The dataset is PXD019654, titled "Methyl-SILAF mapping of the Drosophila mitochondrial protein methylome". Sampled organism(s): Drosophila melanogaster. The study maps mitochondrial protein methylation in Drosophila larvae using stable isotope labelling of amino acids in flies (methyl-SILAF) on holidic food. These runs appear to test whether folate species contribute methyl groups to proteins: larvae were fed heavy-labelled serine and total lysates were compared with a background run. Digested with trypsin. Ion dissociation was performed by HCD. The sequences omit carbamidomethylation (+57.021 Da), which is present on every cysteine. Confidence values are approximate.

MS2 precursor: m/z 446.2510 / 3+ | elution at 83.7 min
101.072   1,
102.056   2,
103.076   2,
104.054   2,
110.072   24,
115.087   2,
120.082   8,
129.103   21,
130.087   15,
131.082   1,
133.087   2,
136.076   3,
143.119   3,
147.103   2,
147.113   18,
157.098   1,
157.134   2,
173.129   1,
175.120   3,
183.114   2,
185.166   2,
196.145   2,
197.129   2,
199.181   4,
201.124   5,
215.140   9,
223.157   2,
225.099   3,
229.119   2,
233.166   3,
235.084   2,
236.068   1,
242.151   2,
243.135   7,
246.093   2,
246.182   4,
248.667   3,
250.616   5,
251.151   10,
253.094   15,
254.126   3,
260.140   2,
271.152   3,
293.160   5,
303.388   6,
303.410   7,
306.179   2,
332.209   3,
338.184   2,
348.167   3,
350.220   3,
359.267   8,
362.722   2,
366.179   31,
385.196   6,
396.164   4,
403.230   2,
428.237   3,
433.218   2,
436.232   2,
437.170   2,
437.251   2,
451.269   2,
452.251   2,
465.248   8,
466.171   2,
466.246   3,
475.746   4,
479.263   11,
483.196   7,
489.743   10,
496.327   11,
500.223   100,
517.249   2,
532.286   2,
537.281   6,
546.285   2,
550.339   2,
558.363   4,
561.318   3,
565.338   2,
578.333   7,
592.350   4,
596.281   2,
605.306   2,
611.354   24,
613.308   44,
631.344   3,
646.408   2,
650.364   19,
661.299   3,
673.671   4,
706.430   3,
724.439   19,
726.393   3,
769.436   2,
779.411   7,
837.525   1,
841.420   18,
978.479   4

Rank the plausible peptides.
1. NRNDIIDHLVK | almost certain

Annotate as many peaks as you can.
immonium H 110.07
y1-H2O+ 129.10
y1-NH3+ 130.09
y1+ 147.11
internal-DI-CO 201.12
internal-HL-CO 223.16
internal-DH-CO 225.10
internal-DI 229.12
y2+ 246.18
y4++ 248.67
b4++ 250.62
internal-HL 251.15
internal-DH 253.09
b2-NH3+ 254.13
b2+ 271.15
y5++ 306.18
internal-HLV 350.22
y3+ 359.27
y6++ 362.72
internal-IDH 366.18
b3+ 385.20
internal-DHLV 465.25
internal-IIDH 479.26
b4-NH3+ 483.20
b8++ 489.74
y4+ 496.33
b4+ 500.22
b9-H2O++ 537.28
b9++ 546.29
b5-NH3+ 596.28
y5+ 611.35
b5+ 613.31
y6-H2O+ 706.43
y6+ 724.44
b6+ 726.39
y7+ 837.53
b7+ 841.42
b8+ 978.48

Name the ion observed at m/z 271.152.
m/z 271.152 is assigned as b2+, that is, the first 2 residues (NR), charge 1+.